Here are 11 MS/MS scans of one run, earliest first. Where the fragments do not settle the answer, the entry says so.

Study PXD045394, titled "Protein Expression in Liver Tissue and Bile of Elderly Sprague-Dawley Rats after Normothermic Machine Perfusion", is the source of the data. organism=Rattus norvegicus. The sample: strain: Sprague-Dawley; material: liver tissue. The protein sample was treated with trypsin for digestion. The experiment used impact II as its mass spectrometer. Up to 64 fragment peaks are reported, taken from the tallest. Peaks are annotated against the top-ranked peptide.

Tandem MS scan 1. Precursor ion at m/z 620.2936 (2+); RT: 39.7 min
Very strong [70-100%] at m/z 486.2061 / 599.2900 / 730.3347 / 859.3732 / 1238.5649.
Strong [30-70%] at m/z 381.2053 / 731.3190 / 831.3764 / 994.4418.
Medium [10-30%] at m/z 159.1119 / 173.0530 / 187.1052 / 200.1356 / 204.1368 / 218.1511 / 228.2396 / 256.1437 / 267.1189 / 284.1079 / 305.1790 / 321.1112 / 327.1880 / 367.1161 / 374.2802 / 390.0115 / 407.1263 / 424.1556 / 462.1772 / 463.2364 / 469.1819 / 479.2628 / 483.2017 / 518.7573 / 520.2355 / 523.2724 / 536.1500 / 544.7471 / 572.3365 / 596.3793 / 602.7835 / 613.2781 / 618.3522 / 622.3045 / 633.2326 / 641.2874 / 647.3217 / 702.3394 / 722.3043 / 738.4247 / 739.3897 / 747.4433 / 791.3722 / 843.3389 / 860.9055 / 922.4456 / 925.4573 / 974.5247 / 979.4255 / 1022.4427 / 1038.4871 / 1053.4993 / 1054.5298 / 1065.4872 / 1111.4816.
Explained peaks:
218.1511,y2
424.1556,int(MEY)
469.1819,b4-NH3
486.2061,b4
599.2900,b5
641.2874,y5
702.3394,a6
730.3347,b6
831.3764,a7
859.3732,b7
994.4418,a8
1022.4427,b8
Call: [Carbamyl]-GRNDLMEYAK
Estimated confidence: 0.75
Lower-ranked matches: none of these (0.25)
Precursor neutral mass: 1238.573 Da

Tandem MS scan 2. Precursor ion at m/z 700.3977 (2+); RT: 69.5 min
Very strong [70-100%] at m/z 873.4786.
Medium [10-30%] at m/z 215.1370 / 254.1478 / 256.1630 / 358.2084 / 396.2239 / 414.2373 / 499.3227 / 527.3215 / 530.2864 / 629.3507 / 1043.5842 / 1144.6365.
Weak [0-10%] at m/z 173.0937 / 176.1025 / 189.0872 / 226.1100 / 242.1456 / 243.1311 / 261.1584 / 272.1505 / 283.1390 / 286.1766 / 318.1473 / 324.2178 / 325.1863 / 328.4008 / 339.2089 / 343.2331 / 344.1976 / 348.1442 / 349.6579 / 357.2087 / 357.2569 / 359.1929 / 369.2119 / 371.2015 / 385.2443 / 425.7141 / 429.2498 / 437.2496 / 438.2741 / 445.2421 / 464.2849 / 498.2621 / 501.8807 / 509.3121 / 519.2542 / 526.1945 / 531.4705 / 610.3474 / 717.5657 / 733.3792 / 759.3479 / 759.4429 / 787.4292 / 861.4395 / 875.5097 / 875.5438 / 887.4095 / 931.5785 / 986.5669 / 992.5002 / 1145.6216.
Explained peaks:
173.0937,int(TA)
215.1370,int(LT)
256.1630,b3
261.1584,y2
283.1390,int(APN)
286.1766,int(ALT)
339.2089,b4-H2O
344.1976,int(PFV)
357.2087,b4
358.2084,y3
369.2119,int(TGLP)
385.2443,int(LTGL)
396.2239,b5-H2O
414.2373,b5
429.2498,y4
437.2496,y8++
445.2421,int(PFVT)
499.3227,a6
509.3121,b6-H2O
527.3215,b6
530.2864,y5
629.3507,y6
873.4786,y8
986.5669,y9
1043.5842,y10
1144.6365,y11
Call: AALTGLPFVTAPNK
Estimated confidence: 0.99
Lower-ranked matches: none
Modified residues: none | Intensity explained: 68% | Precursor neutral mass: 1398.781 Da | Cleavage: one end was not made by the enzyme

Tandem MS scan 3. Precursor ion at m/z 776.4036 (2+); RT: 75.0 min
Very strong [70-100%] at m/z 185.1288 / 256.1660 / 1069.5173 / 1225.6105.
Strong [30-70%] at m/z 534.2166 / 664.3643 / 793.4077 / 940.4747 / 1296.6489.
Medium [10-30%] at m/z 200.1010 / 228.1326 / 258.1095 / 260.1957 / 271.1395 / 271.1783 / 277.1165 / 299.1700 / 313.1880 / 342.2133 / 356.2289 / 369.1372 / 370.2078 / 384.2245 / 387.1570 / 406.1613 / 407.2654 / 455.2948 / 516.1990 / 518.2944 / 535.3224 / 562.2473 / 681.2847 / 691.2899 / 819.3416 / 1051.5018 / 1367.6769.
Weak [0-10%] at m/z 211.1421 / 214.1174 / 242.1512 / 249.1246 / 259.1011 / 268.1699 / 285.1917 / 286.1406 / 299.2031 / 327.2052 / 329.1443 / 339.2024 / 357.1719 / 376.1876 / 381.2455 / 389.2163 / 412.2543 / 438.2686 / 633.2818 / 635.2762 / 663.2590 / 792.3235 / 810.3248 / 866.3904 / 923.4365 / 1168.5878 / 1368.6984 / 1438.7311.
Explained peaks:
185.1288,b2
200.1010,int(AAG)
214.1174,int(AAA)
228.1326,int(AGV)
249.1246,int(EF-CO)
256.1660,b3
258.1095,int(EQ)
260.1957,y2
271.1395,int(AAAG)
277.1165,int(EF)
286.1406,int(GVE)
299.1700,int(AAGV)
327.2052,b4
356.2289,a5
376.1876,int(VEF)
384.2245,b5
389.2163,int(QFL)
406.1613,int(EFE)
407.2654,y3
518.2944,y4-NH3
534.2166,int(FEEQ)
535.3224,y4
664.3643,y5
793.4077,y6
940.4747,y7
1051.5018,y8-H2O
1069.5173,y8
1168.5878,y9
1225.6105,y10
1296.6489,y11
1367.6769,y12
1438.7311,y13
Call: LAAAGVEFEEQFLK
Estimated confidence: 0.99
Lower-ranked matches: none
Modified residues: none | Intensity explained: 74% | Precursor neutral mass: 1550.793 Da | Cleavage: one end was not made by the enzyme

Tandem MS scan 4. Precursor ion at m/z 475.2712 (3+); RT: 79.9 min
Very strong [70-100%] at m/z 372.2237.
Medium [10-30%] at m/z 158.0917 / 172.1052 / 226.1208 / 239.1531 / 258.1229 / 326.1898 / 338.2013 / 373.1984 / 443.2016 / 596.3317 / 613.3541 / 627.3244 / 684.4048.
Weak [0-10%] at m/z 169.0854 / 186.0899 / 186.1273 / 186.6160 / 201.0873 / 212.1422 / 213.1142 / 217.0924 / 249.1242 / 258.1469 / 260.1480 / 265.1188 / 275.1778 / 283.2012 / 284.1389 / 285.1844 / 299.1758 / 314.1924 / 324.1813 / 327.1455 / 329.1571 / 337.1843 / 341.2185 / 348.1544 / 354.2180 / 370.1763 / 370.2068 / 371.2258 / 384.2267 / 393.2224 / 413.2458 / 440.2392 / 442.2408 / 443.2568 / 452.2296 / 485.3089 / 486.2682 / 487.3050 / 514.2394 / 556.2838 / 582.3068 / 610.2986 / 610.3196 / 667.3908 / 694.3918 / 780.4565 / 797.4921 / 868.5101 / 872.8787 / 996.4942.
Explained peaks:
158.0917,a2
186.0899,b2
186.6160,y3++
226.1208,int(PQ)
258.1229,int(AW)
258.1469,y2-NH3
299.1758,b3
370.2068,b4
372.2237,y3
384.2267,int(ALAQ)
485.3089,y4
556.2838,b5
596.3317,y5-NH3
610.2986,b6-NH3
627.3244,b6
684.4048,y6
780.4565,y7-NH3
797.4921,y7
868.5101,y8
Call: NAIAWALAQIPQK
Estimated confidence: 0.99
Lower-ranked matches: none
Modified residues: none | Intensity explained: 51% | Precursor neutral mass: 1422.792 Da | Cleavage: one end was not made by the enzyme

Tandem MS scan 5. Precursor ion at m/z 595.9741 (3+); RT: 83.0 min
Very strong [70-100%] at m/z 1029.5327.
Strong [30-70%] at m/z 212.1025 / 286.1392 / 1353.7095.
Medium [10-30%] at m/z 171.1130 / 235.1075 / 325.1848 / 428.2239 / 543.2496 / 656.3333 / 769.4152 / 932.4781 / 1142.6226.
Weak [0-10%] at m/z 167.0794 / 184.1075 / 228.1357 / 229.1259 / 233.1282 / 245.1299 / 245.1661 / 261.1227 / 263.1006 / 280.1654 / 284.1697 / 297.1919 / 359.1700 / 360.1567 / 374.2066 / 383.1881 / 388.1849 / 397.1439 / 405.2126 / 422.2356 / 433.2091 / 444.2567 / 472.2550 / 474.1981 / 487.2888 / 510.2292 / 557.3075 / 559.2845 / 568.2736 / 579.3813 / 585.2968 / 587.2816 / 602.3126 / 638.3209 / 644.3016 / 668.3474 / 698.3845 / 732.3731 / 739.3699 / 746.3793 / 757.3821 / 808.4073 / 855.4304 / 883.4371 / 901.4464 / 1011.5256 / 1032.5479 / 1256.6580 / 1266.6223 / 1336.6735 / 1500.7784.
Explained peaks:
171.1130,b2
184.1075,int(PN-CO)
212.1025,int(PN)
228.1357,int(NL)
233.1282,int(PY-CO)
235.1075,int(DF-CO)
245.1299,int(FP)
261.1227,int(PY)
263.1006,int(DF)
284.1697,y2
286.1392,b3
325.1848,int(PNL)
359.1700,int(FPN)
360.1567,int(DFP)
374.2066,int(LPY)
397.1439,int(DGSH)
405.2126,a4
422.2356,int(PNLP)
428.2239,y4
433.2091,b4
472.2550,int(FPNL)
474.1981,int(DFPN)
487.2888,int(LPYL)
543.2496,y5
585.2968,int(PNLPY)
602.3126,int(PYLID)
638.3209,y6-H2O
644.3016,b6
656.3333,y6
668.3474,y12-H2O++
698.3845,int(PNLPYL)
739.3699,b7-H2O
757.3821,b7
769.4152,y7
808.4073,y14++
932.4781,y8
1011.5256,y9-H2O
1029.5327,y9
1142.6226,y10
1256.6580,y11
1336.6735,y12-NH3
1353.7095,y12
1500.7784,y13
Call: GLDFPNLPYLIDGSHK
Estimated confidence: 0.99
Lower-ranked matches: none
Modified residues: none | Intensity explained: 90% | Precursor neutral mass: 1784.900 Da | Cleavage: one end was not made by the enzyme

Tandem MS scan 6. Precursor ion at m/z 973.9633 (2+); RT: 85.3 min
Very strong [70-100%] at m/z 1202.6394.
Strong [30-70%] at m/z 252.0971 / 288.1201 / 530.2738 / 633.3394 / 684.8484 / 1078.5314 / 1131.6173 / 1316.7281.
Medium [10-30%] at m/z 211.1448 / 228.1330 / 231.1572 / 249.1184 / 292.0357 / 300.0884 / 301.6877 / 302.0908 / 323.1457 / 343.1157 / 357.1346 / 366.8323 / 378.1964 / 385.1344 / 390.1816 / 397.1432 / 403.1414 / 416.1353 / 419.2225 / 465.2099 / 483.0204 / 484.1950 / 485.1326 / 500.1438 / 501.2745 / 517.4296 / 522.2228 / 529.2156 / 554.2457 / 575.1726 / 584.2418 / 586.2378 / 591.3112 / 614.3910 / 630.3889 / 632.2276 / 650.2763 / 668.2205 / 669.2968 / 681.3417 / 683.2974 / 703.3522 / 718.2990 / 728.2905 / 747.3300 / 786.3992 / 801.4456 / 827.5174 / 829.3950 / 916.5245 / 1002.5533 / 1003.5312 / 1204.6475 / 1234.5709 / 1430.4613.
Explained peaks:
632.2276,b6
1002.5533,y10
1131.6173,y11
1202.6394,y12
Call: DTN[Deamidated]GENIAESLVAEGLASR
Estimated confidence: 0.50
Lower-ranked matches: DTNGEN[Deamidated]IAESLVAEGLASR (0.10); none of these (0.40)
The peaks do not settle the modification site.
Precursor neutral mass: 1945.912 Da

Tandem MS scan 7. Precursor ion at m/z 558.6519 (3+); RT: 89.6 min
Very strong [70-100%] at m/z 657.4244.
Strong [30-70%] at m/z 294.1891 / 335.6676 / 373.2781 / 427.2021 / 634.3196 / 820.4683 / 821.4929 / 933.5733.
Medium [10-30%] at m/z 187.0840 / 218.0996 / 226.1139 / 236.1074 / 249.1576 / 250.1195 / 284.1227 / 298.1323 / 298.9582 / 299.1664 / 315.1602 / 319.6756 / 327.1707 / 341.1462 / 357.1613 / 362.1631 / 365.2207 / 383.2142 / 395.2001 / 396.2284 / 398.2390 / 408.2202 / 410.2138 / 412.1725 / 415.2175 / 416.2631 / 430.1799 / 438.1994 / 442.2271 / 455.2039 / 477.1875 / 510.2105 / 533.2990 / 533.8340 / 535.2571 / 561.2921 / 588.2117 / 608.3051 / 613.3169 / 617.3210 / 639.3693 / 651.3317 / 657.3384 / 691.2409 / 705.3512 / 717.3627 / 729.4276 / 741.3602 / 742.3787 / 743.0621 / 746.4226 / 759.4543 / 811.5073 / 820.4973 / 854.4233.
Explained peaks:
341.1462,b3-H2O
373.2781,y3
438.1994,b4-H2O
657.4244,y6
820.4973,y7
933.5733,y8
Call: EQTPLTALYVANLIK
Estimated confidence: 0.60
Lower-ranked matches: none of these (0.40)
Precursor neutral mass: 1672.934 Da

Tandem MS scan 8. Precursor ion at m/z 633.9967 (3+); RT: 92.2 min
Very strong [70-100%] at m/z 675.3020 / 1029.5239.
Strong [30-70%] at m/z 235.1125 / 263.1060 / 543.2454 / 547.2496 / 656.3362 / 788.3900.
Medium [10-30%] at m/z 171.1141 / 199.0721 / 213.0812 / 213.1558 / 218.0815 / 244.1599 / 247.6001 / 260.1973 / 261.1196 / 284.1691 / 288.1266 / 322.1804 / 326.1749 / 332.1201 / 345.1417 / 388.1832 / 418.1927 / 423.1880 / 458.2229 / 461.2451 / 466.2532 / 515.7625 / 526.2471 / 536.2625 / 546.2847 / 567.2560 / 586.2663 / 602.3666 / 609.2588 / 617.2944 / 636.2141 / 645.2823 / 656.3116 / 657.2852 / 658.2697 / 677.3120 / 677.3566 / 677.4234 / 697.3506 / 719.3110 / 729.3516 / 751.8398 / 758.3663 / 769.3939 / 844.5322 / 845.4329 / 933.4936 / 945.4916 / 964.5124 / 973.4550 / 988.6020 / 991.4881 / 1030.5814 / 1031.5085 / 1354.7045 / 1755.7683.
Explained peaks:
171.1141,b2
284.1691,y2
458.2229,y8-NH3++
543.2454,y5
546.2847,b5
656.3362,y6
758.3663,b7
1029.5239,y9
1354.7045,y12
Call: LGLDFPN[Deamidated]LPYLIDGSHK
Estimated confidence: 0.60
Lower-ranked matches: LGLDFPNLPYLIDGSHK at M+1 (0.05); none of these (0.35)
A deamidated peptide is hard to tell from a heavier isotope of the unmodified one.
Precursor neutral mass: 1898.968 Da

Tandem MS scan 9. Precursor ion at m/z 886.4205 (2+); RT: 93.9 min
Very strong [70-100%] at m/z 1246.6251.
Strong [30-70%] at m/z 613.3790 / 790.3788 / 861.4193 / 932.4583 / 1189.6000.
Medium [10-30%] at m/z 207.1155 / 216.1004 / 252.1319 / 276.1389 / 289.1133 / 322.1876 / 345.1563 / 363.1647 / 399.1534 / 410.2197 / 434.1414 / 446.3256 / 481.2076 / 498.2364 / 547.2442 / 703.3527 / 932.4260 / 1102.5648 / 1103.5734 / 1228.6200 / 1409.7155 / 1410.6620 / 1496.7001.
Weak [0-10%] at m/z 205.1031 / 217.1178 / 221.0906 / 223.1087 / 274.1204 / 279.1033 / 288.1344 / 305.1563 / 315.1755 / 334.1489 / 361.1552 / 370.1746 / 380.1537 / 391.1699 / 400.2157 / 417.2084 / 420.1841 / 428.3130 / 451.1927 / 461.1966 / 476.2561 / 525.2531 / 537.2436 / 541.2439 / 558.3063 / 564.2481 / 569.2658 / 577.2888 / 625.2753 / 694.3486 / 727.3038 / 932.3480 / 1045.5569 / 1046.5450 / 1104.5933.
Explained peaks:
221.0906,int(YG)
276.1389,b3
305.1563,y2-NH3
322.1876,y2
345.1563,b4-H2O
363.1647,b4
703.3527,y5
727.3038,b8
790.3788,y6
861.4193,y7
932.4583,y8
1045.5569,y9
1102.5648,y10
1103.5734,y10 isotope
1189.6000,y11
1228.6200,y12-H2O
1246.6251,y12
1496.7001,y14
Call: GAFSYGSGLAASFFSFR
Estimated confidence: 0.99
Lower-ranked matches: none
Modified residues: none | Intensity explained: 48% | Precursor neutral mass: 1770.826 Da | Cleavage: one end was not made by the enzyme

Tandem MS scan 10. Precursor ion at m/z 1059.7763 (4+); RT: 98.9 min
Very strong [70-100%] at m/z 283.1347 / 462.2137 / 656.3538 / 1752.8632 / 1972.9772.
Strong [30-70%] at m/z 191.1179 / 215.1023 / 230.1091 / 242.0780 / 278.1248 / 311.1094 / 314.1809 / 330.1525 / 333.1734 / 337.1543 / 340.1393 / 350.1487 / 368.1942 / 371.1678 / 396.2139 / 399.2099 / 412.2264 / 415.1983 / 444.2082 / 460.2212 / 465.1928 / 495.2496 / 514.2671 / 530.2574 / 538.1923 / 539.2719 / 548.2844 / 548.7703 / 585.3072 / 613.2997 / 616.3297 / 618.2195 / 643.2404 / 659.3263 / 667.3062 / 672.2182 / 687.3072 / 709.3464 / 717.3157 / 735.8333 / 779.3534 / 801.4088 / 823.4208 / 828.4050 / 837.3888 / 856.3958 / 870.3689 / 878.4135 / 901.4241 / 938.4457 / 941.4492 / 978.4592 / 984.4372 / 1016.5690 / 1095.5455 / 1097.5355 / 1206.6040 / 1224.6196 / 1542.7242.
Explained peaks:
191.1179,a2
340.1393,int(AHM)
530.2574,int(PLFGD)
539.2719,y10-H2O++
548.2844,y10++
585.3072,y5
613.2997,b6
656.3538,y6
828.4050,y15++
856.3958,b9
978.4592,b19-NH3++
1095.5455,y10
1206.6040,y11-NH3
1542.7242,y14
1752.8632,y16
1972.9772,b19
Call: AFVTHGGAN[Deamidated]GLYEAIYHGIPMIGIPLFGDQPDNIAHMVAK
Estimated confidence: 0.60
Lower-ranked matches: none of these (0.40)
Precursor neutral mass: 4235.076 Da

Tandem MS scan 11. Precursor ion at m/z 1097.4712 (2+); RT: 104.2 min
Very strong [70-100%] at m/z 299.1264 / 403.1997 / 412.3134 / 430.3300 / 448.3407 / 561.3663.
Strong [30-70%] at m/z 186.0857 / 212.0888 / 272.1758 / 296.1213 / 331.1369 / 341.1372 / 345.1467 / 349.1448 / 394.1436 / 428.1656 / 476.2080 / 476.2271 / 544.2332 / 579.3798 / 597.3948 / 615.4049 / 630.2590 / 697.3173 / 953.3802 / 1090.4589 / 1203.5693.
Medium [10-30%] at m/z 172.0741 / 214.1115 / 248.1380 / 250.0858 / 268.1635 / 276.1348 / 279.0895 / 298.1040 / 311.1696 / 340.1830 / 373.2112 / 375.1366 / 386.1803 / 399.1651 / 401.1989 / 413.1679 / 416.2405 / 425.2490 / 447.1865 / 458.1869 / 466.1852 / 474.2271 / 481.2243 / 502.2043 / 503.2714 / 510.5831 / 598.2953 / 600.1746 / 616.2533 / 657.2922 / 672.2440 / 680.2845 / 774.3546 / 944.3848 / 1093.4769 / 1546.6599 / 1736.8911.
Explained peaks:
186.0857,b3
386.1803,y5-NH3
403.1997,y5
630.2590,b9-H2O
1090.4589,y10
1203.5693,y11
1546.6599,y14
Call: GGAGGGFGSPMDIFDMFFGGGGR
Estimated confidence: 0.60
Lower-ranked matches: none of these (0.40)
Precursor neutral mass: 2192.928 Da